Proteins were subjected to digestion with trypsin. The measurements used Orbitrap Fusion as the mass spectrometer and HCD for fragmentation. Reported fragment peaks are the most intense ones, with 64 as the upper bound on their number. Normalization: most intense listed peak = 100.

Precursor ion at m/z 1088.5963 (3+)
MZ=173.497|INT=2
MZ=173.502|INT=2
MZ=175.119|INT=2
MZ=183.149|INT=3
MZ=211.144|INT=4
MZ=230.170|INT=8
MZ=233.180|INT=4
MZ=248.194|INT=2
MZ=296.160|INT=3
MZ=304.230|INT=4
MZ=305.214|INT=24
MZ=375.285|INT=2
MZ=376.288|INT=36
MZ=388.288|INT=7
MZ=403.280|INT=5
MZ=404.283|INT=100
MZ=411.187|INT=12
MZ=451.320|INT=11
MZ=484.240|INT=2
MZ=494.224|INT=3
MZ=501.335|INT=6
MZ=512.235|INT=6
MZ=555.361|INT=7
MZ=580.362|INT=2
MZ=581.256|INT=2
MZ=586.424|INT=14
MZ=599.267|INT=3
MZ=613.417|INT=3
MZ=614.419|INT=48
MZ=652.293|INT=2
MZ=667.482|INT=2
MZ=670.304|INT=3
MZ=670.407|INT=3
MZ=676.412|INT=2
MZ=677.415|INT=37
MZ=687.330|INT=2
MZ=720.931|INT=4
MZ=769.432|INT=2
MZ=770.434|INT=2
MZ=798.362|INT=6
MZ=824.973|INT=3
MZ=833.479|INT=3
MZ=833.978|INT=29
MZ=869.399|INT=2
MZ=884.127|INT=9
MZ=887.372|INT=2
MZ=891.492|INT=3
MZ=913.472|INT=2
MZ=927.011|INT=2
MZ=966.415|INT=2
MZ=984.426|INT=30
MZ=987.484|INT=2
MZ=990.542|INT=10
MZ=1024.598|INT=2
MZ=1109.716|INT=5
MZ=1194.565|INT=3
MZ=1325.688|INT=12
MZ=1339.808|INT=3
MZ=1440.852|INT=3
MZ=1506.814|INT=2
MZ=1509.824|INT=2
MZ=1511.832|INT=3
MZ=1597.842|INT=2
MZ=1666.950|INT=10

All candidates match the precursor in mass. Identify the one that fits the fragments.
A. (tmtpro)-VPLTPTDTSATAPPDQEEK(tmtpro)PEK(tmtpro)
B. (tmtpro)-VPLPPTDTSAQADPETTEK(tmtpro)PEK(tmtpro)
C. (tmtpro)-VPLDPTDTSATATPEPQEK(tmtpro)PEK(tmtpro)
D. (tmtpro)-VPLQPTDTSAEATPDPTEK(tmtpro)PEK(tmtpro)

B fits best. Compare the matched b and y ions: 9 for A, 19 for B, 9 for C and 12 for D.

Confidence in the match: 99%
Assigned peaks: b1 (404.283), b3 (614.419), y3 (677.415), a1 (376.288), y9++ (833.978), cleaved tag (305.214), a3 (586.424), internal PPTD (411.187), y19++ (1325.688), y1 (451.320), y9 (1666.950), internal PETTEK(tmtpro) (990.542), y19+++ (884.127), y4++ (555.361), b2 (501.335), internal PPTDT (512.235), y4 (1109.716), y7++ (720.931), internal PL (211.144), y9-H2O++ (824.973), internal PL-CO (183.149), internal PPT (296.160), y10++ (891.492), y6 (1339.808), y7 (1440.852), internal PPTDTS (599.267), y6++ (670.407), y11++ (927.011), b7 (1024.598), b13 (1597.842), y2 (580.362)